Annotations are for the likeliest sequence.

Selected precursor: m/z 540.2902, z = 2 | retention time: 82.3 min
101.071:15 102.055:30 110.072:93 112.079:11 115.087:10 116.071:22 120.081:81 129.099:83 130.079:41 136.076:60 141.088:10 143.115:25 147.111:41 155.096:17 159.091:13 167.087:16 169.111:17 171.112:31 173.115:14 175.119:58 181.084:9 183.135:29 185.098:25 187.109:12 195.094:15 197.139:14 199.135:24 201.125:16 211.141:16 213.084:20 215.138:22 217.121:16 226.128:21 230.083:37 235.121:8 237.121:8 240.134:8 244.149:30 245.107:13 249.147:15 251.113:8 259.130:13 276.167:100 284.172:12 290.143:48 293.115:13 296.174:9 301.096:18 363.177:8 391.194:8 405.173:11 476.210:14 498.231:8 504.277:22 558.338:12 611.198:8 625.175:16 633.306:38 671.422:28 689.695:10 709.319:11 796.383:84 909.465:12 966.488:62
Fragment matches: 175.12 (y1 +R); 276.17 (y2 +T); 391.19 (y3 +D); 504.28 (y4 +L); 796.38 (y6 +YE); 909.47 (y7 +I); 966.49 (y8 +G); 171.11 (b2 +IG); 102.06 (E immonium); 136.08 (Y immonium)
Ranking:
1. IGIYELDTR, very strong
PTMs: none
Monoisotopic mass: 1078.5659 Da
Mass error: -0.0 ppm
Share of listed intensity explained: 29%
Bonds covered: 7 of 8
From protein: Carbamoyl phosphate synthase small chain (carA, Q9PMG8)
Organism: Campylobacter jejuni
Precursor neutral mass: 1078.566 Da

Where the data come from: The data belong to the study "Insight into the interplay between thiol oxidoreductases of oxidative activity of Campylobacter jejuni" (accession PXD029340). The sample comes from Campylobacter jejuni subsp. jejuni 81116. Conditions of this sample: strain: 81116; genome: CP000814; material: cells; extract: periplasmic proteins (osmotic shock, TCA precipitation); medium: BHI with 5% fetal bovine serum; time: 16-18 h; setting: microaerobic, 37 °C. The digesting enzyme was trypsin. Data were collected on Q Exactive.